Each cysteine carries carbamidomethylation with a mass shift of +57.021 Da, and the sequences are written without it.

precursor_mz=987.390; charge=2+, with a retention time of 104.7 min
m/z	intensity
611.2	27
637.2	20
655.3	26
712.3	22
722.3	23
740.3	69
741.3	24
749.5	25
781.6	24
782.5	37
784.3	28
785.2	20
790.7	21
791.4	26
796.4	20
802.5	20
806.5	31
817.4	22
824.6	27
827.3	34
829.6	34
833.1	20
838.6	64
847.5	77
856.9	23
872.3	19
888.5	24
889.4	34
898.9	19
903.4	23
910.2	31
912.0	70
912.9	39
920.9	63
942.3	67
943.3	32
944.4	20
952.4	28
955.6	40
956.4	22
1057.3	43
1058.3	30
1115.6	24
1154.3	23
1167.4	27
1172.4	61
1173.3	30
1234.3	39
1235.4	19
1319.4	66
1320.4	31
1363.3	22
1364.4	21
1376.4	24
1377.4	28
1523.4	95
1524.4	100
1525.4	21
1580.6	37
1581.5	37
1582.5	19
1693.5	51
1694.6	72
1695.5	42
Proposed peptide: K(+8.01)EESEESDDDM(+15.99)GFGLFD [99%]
Modifications: a heavy SILAC label on K1 and oxidation on M11
Theoretical neutral mass: 1972.7611 Da
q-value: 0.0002
Measured neutral mass: 1972.765 Da
Stretches of unproven order: K1-E5
Peak assignments:
m/z 611.2: b5
m/z 637.2: y6-H2O
m/z 655.3: y6
m/z 712.3: a6
m/z 722.3: b6-H2O
m/z 740.3: b6
m/z 741.3: b6 13C
m/z 784.3: y7-H2O
m/z 790.7: b14(2+)
m/z 827.3: b7
m/z 920.9: b16(2+)
m/z 942.3: b8
m/z 943.3: b8 13C
m/z 1057.3: b9
m/z 1058.3: b9 13C
m/z 1154.3: b10-H2O
m/z 1172.4: b10
m/z 1173.3: b10 13C
m/z 1234.3: y11
m/z 1235.4: y11 13C
m/z 1319.4: b11
m/z 1320.4: b11 13C
m/z 1363.3: y12
m/z 1364.4: y12 13C
m/z 1376.4: b12
m/z 1523.4: b13
m/z 1524.4: b13 13C
m/z 1580.6: b14
m/z 1581.5: b14 13C
m/z 1693.5: b15

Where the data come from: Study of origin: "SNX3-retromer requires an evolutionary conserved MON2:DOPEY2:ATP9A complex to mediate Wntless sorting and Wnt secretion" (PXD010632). The sample comes from Homo sapiens. The study identifies interaction partners of the retromer-associated sorting nexin SNX3 in human cells to understand how SNX3-retromer sorts the Wnt chaperone Wntless. GFP, GFP-SNX3 and GFP-SNX12 expressing RPE-1 cells were SILAC-labelled, immunoisolated with GFP traps, pooled and analysed together in one multiplexed LC-MS/MS dataset. Sample details: strain: RPE-1; material: cell lysate; extract: GFP nanotrap immunoprecipitation; silac channels: GFP (light), GFP-SNX3 (medium), GFP-SNX12 (heavy). The proteins were cleaved with trypsin. Instrument: LTQ Orbitrap Velos; fragmentation: CID. Low-resolution MS/MS; allow 0.5 m/z on fragment masses.